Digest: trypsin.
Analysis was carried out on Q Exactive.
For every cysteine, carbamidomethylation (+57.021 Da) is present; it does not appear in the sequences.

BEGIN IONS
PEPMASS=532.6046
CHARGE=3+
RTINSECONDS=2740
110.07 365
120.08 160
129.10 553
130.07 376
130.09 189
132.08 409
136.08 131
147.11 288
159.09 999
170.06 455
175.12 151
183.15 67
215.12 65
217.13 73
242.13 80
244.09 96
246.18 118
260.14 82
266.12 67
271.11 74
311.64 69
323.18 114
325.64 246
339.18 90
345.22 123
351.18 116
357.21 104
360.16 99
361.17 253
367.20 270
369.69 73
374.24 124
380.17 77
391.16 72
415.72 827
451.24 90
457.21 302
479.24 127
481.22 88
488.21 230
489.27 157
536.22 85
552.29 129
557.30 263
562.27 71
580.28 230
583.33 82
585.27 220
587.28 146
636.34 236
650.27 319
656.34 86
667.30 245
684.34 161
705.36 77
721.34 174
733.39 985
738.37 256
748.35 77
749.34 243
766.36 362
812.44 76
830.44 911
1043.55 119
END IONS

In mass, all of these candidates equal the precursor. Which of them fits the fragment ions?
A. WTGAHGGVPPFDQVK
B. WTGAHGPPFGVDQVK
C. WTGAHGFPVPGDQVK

Candidate A. Ion matches (b and y): 13 for A, 7 for B and 6 for C.

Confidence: 0.99
Annotation:
159.09 immonium W
733.39 y_6
830.44 y_7
415.72 y_7++
129.10 y_1-H2O
110.07 immonium H
766.36 b_8
457.21 internal PPFD
147.11 y_1
367.20 y_6++
738.37 a_8
667.30 b_7
636.34 y_5
488.21 internal PFDQ
585.27 internal PPFDQ
130.09 y_1-NH3
684.34 internal PPFDQV
120.08 immonium F
489.27 y_4
587.28 internal PFDQV
374.24 y_3
1043.55 y_10
246.18 y_2
351.18 internal HGGV
357.21 y_3-NH3
360.16 internal PFD
244.09 internal DQ
260.14 a_2
748.35 b_8-H2O
705.36 y_14++
391.16 internal FDQ
266.12 internal GAH